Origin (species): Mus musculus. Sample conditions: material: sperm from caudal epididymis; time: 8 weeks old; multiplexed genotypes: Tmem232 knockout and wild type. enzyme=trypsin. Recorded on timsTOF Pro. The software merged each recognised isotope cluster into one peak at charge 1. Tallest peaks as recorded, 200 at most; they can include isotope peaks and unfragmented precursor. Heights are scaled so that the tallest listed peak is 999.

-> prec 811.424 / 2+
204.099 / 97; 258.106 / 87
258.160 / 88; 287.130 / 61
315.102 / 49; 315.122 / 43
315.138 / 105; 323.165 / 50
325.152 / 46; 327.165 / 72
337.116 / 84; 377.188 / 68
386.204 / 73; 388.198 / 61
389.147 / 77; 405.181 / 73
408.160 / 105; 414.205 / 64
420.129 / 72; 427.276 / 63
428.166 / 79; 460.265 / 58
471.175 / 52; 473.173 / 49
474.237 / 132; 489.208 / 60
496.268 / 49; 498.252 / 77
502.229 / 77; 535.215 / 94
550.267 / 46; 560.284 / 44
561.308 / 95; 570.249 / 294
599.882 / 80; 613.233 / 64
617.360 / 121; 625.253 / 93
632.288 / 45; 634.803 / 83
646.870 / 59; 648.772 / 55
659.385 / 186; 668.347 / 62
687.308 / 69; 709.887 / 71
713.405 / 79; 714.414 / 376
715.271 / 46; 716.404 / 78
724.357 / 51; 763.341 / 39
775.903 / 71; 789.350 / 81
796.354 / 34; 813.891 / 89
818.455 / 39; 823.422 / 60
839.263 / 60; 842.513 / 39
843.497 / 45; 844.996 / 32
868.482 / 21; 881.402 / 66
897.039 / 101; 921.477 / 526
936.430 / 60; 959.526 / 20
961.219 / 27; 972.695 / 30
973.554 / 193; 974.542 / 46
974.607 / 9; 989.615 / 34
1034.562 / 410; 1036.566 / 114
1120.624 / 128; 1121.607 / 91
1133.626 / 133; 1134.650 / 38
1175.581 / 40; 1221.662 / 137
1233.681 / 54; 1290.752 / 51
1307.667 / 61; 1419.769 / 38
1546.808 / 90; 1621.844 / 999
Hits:
1. AMEGIFMKPSELLR - 0.90
Chemical formula: C72H120N18O20S2 | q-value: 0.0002 | Protein: Stromal cell-derived factor 2 (Sdf2, Q9DCT5) | Protein's organism: Mus musculus | Precursor neutral mass: 1620.833 Da | Stretches of unproven order: E3-G4, S10-L13
Assignments:
b4 389.147
a5 474.237
b5 502.229
y5 617.360
y6 714.414
b13^2 724.357
y13^2 775.903
y7 842.513
y8 973.554
y9 1120.624
y10 1233.681
y12 1419.769
prec 1621.844